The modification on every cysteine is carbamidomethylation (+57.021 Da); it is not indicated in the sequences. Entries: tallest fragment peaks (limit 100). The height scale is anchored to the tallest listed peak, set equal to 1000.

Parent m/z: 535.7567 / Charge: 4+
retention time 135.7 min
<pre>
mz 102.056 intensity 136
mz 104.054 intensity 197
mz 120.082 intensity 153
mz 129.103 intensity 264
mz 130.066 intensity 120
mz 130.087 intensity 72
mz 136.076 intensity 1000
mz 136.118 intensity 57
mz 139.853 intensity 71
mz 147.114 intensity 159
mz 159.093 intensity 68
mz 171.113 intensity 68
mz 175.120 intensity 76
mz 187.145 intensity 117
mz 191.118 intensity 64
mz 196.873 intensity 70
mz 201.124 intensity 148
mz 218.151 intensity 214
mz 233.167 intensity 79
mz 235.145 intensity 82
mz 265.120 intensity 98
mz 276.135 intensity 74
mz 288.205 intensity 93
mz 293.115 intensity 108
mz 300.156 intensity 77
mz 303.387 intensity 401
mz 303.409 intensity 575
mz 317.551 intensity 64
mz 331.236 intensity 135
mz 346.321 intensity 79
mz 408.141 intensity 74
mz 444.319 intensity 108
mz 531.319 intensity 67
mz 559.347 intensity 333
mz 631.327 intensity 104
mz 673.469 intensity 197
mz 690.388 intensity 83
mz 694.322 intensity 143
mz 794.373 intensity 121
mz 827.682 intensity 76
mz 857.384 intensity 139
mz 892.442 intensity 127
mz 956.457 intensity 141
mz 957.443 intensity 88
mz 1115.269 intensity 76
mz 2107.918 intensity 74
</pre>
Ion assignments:
  136.076 imm(Y)
  559.347 y5
  129.103 y1-H2O
  218.151 y2
  104.054 imm(M)
  147.114 y1
  201.124 y2-NH3
  694.322 b5
  956.457 b7
  857.384 b6
  102.056 imm(E)
  331.236 y3
  892.442 y8
  293.115 internal EY
  444.319 y4
  265.120 internal EY-CO
  690.388 y6
  408.141 internal YED
  130.087 y1-NH3
  159.093 imm(W)
Call: SKYWEYVYEDSMDLIAK (confident, 99%)
Elemental formula: C99H142N20O31S | Bond coverage: 10 of 16 | Observed mass: 2138.998 Da

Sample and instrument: The sample derives from Drosophila melanogaster. The peptides result from digestion with trypsin. Fragmentation was done with HCD.